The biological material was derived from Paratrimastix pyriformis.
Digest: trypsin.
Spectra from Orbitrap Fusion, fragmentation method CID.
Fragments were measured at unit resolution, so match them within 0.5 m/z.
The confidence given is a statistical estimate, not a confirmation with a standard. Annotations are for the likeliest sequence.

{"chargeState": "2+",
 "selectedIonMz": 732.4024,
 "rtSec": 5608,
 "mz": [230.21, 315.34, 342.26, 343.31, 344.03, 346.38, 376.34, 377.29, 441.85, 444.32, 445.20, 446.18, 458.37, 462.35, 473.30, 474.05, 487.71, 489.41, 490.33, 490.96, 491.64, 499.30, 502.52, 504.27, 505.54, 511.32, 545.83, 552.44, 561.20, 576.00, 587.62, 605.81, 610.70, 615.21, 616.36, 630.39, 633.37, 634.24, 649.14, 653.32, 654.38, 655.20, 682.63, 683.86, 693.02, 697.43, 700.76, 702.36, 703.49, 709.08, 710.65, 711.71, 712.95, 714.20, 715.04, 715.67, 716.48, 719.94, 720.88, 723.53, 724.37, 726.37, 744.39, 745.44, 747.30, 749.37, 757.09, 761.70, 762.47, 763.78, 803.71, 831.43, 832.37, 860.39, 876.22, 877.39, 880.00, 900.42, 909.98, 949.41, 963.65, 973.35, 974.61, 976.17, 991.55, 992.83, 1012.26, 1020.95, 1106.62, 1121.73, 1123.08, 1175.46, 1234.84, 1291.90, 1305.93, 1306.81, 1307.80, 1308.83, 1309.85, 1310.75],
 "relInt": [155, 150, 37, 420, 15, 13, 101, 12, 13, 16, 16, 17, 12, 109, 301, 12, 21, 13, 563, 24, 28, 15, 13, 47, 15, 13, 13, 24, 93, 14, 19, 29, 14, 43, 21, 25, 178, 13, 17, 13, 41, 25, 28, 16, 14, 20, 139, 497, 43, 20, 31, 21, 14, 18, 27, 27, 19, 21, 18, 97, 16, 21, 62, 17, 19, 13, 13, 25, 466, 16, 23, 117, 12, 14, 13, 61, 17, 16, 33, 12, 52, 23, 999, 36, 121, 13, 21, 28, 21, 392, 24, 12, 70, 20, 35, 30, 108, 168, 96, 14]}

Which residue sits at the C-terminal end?
Lysine, written K.

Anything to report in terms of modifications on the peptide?
Yes. On the peptide: a TMT 6/10/11-plex tag on the N-terminus, carbamidomethylation on C6 and a TMT 6/10/11-plex tag on K8.

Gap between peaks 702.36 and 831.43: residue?
The gap is 129.07, which matches glutamate (E), residue mass 129.04.

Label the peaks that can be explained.
| m/z | ion |
|---|---|
| 376.34 | y1 |
| 473.30 | y2 |
| 633.37 | y3 |
| 762.47 | y4 |
| 877.39 | y5 |
| 974.61 | y6 |
| 1121.73 | y7 |
| 561.20 | y7++ |
| 343.31 | b1 |
| 490.33 | b2 |
| 702.36 | b4 |
| 831.43 | b5 |
| 991.55 | b6 |
| 744.39 | y4-H2O |
| 315.34 | a1 |
| 462.35 | a2 |
| 723.53 | p-H2O++ |
| 377.29 | y1 isotope |
| 634.24 | y3 isotope |
| 703.49 | b4 isotope |
| 832.37 | b5 isotope |

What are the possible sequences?
(+229.16)-LFPDEC(+57.02)PK(+229.16)
How sure: very strong, 99%

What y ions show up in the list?
y1, y2, y3, y4, y5, y6 and y7.

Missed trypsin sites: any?
Missed cleavages: none.

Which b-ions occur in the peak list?
b1, b2, b4, b5 and b6.